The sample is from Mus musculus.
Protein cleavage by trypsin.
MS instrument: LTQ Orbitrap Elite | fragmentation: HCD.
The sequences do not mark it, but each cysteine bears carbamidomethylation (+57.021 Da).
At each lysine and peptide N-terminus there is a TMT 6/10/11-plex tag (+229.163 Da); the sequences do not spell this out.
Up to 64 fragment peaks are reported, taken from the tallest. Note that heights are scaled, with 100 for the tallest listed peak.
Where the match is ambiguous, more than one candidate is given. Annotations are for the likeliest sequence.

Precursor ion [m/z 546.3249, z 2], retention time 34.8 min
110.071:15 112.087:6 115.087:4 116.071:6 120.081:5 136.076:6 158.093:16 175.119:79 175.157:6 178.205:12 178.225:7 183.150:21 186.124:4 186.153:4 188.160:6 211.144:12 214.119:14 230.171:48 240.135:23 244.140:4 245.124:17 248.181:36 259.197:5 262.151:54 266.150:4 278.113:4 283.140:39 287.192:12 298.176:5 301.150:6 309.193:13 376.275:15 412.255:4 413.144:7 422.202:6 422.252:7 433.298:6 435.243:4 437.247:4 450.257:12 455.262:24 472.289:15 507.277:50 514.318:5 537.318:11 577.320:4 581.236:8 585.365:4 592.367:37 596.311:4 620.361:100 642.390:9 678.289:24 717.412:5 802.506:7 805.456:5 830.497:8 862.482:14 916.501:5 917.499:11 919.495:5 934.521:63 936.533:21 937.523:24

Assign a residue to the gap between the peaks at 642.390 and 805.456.
Taking the difference yields 163.066, in agreement with tyrosine (Y), residue mass 163.063.

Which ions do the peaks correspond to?
175.119 [y1 +R] | 262.151 [y2 +S] | 472.289 [y4 +PI] | 642.390 [y6 +GL] | 805.456 [y7 +Y] | 287.192 [b1 +G] | 450.257 [b2 +Y] | 507.277 [b3 +G] | 620.361 [b4 +L] | 717.412 [b5 +P] | 830.497 [b6 +I] | 158.093 [y1-NH3] | 244.140 [y2-H2O] | 245.124 [y2-NH3] | 455.262 [y4-NH3] | 259.197 [a1] | 592.367 [a4] | 802.506 [a6] | 537.318 [p-H2O++] | 183.150 [internal LP-CO] | 211.144 [internal LP] | 298.176 [internal PIS] | 112.087 [imm R-NH3] | 136.076 [imm Y] | 230.171 [tag ion]

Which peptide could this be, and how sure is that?
GYGLPISR, very high, 99%

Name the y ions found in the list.
y1, y2, y4, y6 and y7.

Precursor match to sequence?
Referenced to the computed m/z of 546.3242, the error is +1.3 ppm.

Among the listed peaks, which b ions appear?
b1, b2, b3, b4, b5 and b6.